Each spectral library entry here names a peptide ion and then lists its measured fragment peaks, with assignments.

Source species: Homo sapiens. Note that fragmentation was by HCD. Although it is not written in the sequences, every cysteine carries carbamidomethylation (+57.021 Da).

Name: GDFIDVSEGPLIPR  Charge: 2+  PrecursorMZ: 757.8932
110.072 3
120.081 100 F immonium
120.089 3
129.102 4
131.118 3
136.076 15
147.112 3
169.133 16
173.128 20
175.119 22 y(1)+
187.145 4
196.145 7
197.129 10
201.123 33 internal-ID-CO
215.102 3 internal-DV
215.139 3
224.141 6
227.101 2
229.119 4 internal-ID
231.098 4
233.165 3 internal-FI-CO
239.095 4
242.148 15
243.133 4
253.092 3
255.145 4 y(2)-NH3+
258.145 13
261.159 3 internal-FI
272.126 3
272.172 84 y(2)+
274.118 3
286.141 7
288.203 23
292.129 6 a(3)+
298.140 8
298.176 4
299.062 17
314.206 3
320.124 48 b(3)+
337.223 4
355.068 3
359.028 8
369.180 3
374.170 2
376.186 11 internal-DFI
385.256 8 y(3)+
387.154 3
387.203 10
399.222 3
401.287 3
405.212 4 a(4)+
415.039 4
427.219 4
433.206 4 b(4)+
435.151 3
530.225 3 b(5)-H2O+
534.216 6
548.234 8 b(5)+
557.792 3
591.252 4
595.393 18 y(5)+
602.286 3
621.310 3
628.341 9
629.312 4
647.308 4 b(6)+
652.414 52 y(6)+
708.350 4
740.403 6
764.891 3
769.372 7
770.366 8
781.458 25 y(7)+
790.371 3
791.397 3
830.433 3
868.487 79 y(8)+
879.944 3
918.417 3
955.434 11
956.435 13
964.462 11
967.560 30 y(9)+
978.491 4
1030.437 2
1070.472 12
1071.470 24
1072.460 10
1082.585 71 y(10)+
1088.573 3
1113.551 8
1170.597 7
1171.581 3
1181.471 3
1182.493 3
1195.678 12 y(11)+
1199.521 9
1257.625 7
1312.602 3
1416.671 3
Confidence: very strong, 99%

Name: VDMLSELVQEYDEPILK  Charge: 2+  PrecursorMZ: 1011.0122
147.112 12 y(1)+
158.968 5
211.142 10 internal-PI
215.103 30 b(2)+
227.252 5
231.818 5
245.133 6 internal-ML
247.076 8 internal-DM
260.196 14 y(2)+
330.166 14 internal-LSE
346.143 60 b(3)+
357.181 6
360.159 15 internal-DML
408.142 8 internal-EYD
411.226 9
413.167 13
429.179 9
429.231 8 internal-SELV
431.235 6 a(4)+
440.199 8
443.246 8 internal-LSEL
459.231 13 b(4)+
470.265 10
470.333 100 y(4)+
581.606 7
599.374 33 y(5)+
675.296 9 b(6)+
714.405 15 y(6)+
770.371 9 b(7)-H2O+
788.386 31 b(7)+
877.471 49 y(7)+
887.451 10 b(8)+
1006.505 60 y(8)+
1116.543 11 y(9)-H2O+
1117.551 57 y(9)-NH3+
1134.571 79 y(9)+
1233.629 89 y(10)+
1234.649 55
1346.721 56 y(11)+
1475.759 31 y(12)+
1562.800 61 y(13)+
Confidence: very strong, 99%

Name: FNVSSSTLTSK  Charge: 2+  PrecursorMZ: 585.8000
120.081 57 F immonium
129.103 2 y(1)-H2O+
136.076 1
147.113 1 y(1)+
175.086 2
186.123 5 internal-NV-CO
187.108 2 internal-VS
214.118 1 internal-NV
215.139 1 internal-TL
217.098 20
234.123 9 a(2)+
234.145 5 y(2)+
245.092 17 b(2)-NH3+
262.119 100 b(2)+
316.165 8
327.130 1
335.193 15 y(3)+
344.159 1 b(3)-NH3+
345.139 1
358.174 1
361.187 9 b(3)+
403.197 6
413.181 3
431.192 6 b(4)-NH3+
440.219 1
448.221 1 b(4)+
448.278 5 y(4)+
472.231 1
541.262 3
549.323 5 y(5)+
559.272 1
568.281 1
577.288 4 precursor-NH3++
629.088 1
636.358 11 y(6)+
637.351 5
640.324 1
705.377 1 y(7)-H2O+
723.389 36 y(7)+
723.518 1
774.398 3
792.410 7 y(8)-H2O+
810.420 85 y(8)+
891.475 4 y(9)-H2O+
909.489 49 y(9)+
1023.529 9 y(10)+
1034.497 1
Confidence: strong, 90%

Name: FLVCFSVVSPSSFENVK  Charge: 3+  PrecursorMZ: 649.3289
101.072 20
102.055 13 E immonium
110.072 16
120.081 100 F immonium
127.087 4
129.066 28
129.102 57 y(1)-H2O+
130.064 7
130.086 8 y(1)-NH3+
132.081 4
132.102 16
133.043 4 C(cam) immonium
136.076 24
141.102 6
143.118 8
147.113 13 y(1)+
155.082 5
157.097 13
157.134 4
159.092 46
169.097 6
170.060 6
171.113 4
172.108 4
173.129 9
175.119 13
183.113 8
183.150 5
185.093 11
185.165 5
186.123 5
187.074 5
187.108 29
187.144 8
197.129 4
199.108 4
199.181 6
200.140 5
201.124 17
207.113 4
215.140 7
227.176 4
228.134 4
229.118 8
233.165 24 a(2)+
235.109 6
240.134 6
244.093 60
247.129 9
254.113 6
260.106 8
261.160 19 b(2)+
272.177 7
276.171 9
280.111 4
288.203 5
297.155 4
298.140 4
300.172 7
306.159 5
308.107 6
315.166 14
316.169 17
334.155 4
343.162 7 internal-ENV
360.226 12 b(3)+
373.189 4 internal-LVC
377.127 10 internal-CFS-H2O
395.139 5 internal-CFS
401.180 4
405.214 5
429.252 10
447.240 8
454.230 9 y(8)++
476.197 9
486.252 4
489.267 9 y(4)+
503.254 6
528.318 4
530.240 5
531.243 5
592.290 7
593.299 9
602.332 5
617.355 6
618.353 9
634.328 5
636.333 9 y(5)+
705.378 5
706.373 4
723.365 12 y(6)+
765.426 6
766.421 9
810.398 22 y(7)+
820.396 5
821.403 7
907.450 19 y(8)+
935.453 5
953.497 6
994.484 9 y(9)+
Confidence: very strong, 99%

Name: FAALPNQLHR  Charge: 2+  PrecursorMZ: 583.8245
110.072 2 H immonium
120.081 14 F immonium
129.103 3
136.076 6
143.118 3
147.113 1
157.134 3 internal-AL-CO
171.113 2
175.119 6 y(1)+
183.113 2
185.129 1 internal-AL
187.090 1
191.118 11 a(2)+
201.124 4
212.104 1 internal-PN
219.113 31 b(2)+
229.119 1
239.114 1
245.129 3
256.165 2 internal-AAL
279.135 6
288.203 1
290.150 49 b(3)+
312.179 4 y(2)+
332.197 2
340.164 2 internal-PNQ
358.213 1
374.199 1 y(6)-NH3++
375.240 5 a(4)+
382.712 21 y(6)++
403.235 2 b(4)+
425.261 3 y(3)+
439.255 5 y(7)++
453.247 1 internal-LPNQ
474.775 2 y(8)++
508.262 2
510.288 2 y(9)++
523.260 1
553.323 3 y(4)+
562.318 1
564.240 2
578.296 2
578.630 2
580.310 1
590.306 2 internal-PNQLH
619.299 1
625.326 1
651.359 6
667.365 7 y(5)+
668.360 1
677.323 3
695.338 3
704.384 1
711.364 1
747.385 6 y(6)-NH3+
761.881 2
762.390 4
763.379 1
764.418 100 y(6)+
780.407 5
790.414 3
808.415 2
818.400 5
863.323 4
877.504 7 y(7)+
899.348 1
943.469 3
944.456 1
948.540 15 y(8)+
962.387 3
998.410 1
1019.579 2 y(9)+
1055.404 1
Confidence: very strong, 99%